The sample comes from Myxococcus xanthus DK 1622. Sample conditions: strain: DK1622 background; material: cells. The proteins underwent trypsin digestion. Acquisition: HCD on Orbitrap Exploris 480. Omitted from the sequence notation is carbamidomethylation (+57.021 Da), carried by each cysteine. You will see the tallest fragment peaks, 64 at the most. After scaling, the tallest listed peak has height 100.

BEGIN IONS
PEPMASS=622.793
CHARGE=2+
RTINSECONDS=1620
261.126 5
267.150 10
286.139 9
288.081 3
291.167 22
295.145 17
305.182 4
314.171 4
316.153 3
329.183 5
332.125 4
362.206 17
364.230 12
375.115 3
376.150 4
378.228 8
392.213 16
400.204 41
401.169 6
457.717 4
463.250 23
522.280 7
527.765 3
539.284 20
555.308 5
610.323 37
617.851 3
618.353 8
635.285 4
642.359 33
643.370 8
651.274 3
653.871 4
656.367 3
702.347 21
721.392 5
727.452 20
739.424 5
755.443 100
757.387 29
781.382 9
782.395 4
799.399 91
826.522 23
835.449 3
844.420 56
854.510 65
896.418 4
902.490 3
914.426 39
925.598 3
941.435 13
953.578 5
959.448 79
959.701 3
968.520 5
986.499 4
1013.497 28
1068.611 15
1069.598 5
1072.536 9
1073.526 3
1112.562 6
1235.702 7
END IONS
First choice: GDIDSFFTASGK
Confidence: very high, 99%
Modifications: none | Monoisotopic mass: 1243.5721 Da | Bonds covered: 8 of 11 | From protein: Restriction/modification enzyme (MXAN_1808, Q1DBB9) | Residues: 93-104 | Observed mass: 1243.571 Da | Order taken from the database: G1-D2, S10-K12
Matched peaks: 286.139 = b3 | 291.167 = y3 | 316.153 = int(IDS) | 362.206 = y4 | 401.169 = b4 | 463.250 = y5 | 527.765 = y10-H2O(2+) | 610.323 = y6 | 757.387 = y7 | 844.420 = y8 | 941.435 = y9-H2O | 959.448 = y9 | 1072.536 = y10
Likely co-fragmented peptide: VREVTGLVVDPYFSGTK [z=3] - 305.182 = y3 | 392.213 = y4 | 539.284 = y5 | 642.359 = b6 | 702.347 = y6 | 755.443 = b7 | 799.399 = y7 | 854.510 = b8 | 914.426 = y8 | 953.578 = b9 | 1013.497 = y9 | 1068.611 = b10 | 1112.562 = y10